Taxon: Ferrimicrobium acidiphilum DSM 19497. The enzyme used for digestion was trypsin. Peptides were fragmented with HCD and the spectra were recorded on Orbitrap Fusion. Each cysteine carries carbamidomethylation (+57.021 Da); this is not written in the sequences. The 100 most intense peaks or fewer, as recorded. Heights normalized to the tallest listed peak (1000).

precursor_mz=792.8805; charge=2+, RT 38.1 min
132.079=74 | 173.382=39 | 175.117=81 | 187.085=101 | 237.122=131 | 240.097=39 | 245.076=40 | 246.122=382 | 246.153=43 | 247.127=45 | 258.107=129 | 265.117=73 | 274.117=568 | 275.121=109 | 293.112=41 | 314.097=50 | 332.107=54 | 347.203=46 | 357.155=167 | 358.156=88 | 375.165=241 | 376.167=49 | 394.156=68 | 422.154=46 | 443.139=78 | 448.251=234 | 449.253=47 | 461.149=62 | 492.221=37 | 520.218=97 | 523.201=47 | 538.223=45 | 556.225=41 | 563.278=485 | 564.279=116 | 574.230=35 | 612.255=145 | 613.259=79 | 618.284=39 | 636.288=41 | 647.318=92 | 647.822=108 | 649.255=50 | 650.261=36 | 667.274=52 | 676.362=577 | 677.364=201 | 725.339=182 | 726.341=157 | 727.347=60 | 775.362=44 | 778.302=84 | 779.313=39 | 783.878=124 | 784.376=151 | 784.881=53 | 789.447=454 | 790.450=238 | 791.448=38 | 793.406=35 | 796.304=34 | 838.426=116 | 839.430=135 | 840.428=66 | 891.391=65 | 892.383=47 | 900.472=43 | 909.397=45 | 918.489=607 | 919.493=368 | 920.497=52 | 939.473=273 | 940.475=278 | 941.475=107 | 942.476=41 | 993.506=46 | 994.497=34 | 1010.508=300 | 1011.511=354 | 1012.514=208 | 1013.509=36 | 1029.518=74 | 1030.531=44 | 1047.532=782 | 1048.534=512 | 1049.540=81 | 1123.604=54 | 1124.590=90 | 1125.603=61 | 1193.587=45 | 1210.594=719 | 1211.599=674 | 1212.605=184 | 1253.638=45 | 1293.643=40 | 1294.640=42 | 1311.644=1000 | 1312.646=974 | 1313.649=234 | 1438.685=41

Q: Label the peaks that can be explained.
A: y1 +R = 175.117, y2 +A = 246.153, y3 +T = 347.203, y4 +T = 448.251, y5 +D = 563.278, y6 +L = 676.362, y7 +L = 789.447, y8 +E = 918.489, y9 +E = 1047.532, y10 +Y = 1210.594, y11 +T = 1311.644, b2 +SW = 274.117, b3 +T = 375.165, b4 +Y = 538.223, b5 +E = 667.274, b7 +EL = 909.397, y8-H2O = 900.472, y9-H2O = 1029.518, y11-H2O = 1293.643, y11-H2O^2 = 647.318, b3-H2O = 357.155, b4-H2O = 520.218, b5-H2O = 649.255, b6-H2O = 778.302, b7-H2O = 891.391, a2 = 246.122, parent-H2O^2 = 783.878, int TY-CO = 237.122, int TY = 265.117, int YE = 293.112, int YEE = 422.154, int TYEE = 523.201, a2 iso1 = 247.127, b2 iso1 = 275.121, b3-H2O iso1 = 358.156, b3 iso1 = 376.167, y4 iso1 = 449.253, y5 iso1 = 564.279, y11-H2O^2 iso1 = 647.822, b5-H2O iso1 = 650.261, y6 iso1 = 677.364, parent-H2O^2 iso1 = 784.376, parent-H2O^2 iso2 = 784.881, y7 iso1 = 790.450, y7 iso2 = 791.448, y8 iso1 = 919.493, y8 iso2 = 920.497, y9-H2O iso1 = 1030.531, y9 iso1 = 1048.534, y9 iso2 = 1049.540, y10 iso1 = 1211.599, y10 iso2 = 1212.605, y11-H2O iso1 = 1294.640, y11 iso1 = 1312.646, y11 iso2 = 1313.649

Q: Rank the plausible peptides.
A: SWTYEELLDTTAR
Confidence: 99%
Competing matches: n/a
Probable co-eluting peptide: ESDELATLLNYCR, charge 2, m/z 792.37; its peaks: b3 = 332.107, b4 = 461.149, y4 = 612.255, y5 = 725.339, y6 = 838.426, y7 = 939.473, y8 = 1010.508